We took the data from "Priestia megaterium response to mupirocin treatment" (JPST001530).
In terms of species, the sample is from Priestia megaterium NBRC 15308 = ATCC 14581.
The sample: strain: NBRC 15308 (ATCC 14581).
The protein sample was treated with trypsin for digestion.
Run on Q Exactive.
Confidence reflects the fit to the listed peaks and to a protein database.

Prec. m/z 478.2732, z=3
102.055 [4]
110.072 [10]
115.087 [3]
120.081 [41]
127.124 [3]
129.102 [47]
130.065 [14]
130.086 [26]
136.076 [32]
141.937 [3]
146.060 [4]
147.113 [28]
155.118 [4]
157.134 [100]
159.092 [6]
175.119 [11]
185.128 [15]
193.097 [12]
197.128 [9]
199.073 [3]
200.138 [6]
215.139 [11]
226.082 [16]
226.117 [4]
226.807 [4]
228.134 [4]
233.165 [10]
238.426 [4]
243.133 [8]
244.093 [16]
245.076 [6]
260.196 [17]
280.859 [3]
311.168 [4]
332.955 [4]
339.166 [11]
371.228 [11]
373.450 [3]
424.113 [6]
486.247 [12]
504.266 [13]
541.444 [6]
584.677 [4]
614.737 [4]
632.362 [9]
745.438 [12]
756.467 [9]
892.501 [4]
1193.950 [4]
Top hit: ALENLFLKDELK (prob. 0.99)
Calculated mass: 1431.7973 Da; Error: +0.3 ppm; Explained intensity: 66%; Bonds covered: 7 of 11; Precursor neutral mass: 1431.798 Da; Order not fixed by the main ion series: A1-L2, E3-L5, D9-E10
Labelled peaks: 147.113 is y1 | 260.196 is y2 | 504.266 is y4 | 632.362 is y5 | 745.438 is y6 | 892.501 is y7 | 185.128 is b2 | 129.102 is y1-H2O | 130.086 is y1-NH3 | 371.228 is y3-H2O | 157.134 is a2 | 200.138 is internal-NL-CO | 215.139 is internal-LE-CO | 226.082 is internal-EN-H2O | 228.134 is internal-NL | 243.133 is internal-LE | 244.093 is internal-EN | 245.076 is internal-DE | 102.055 is imm(E) | 120.081 is imm(F)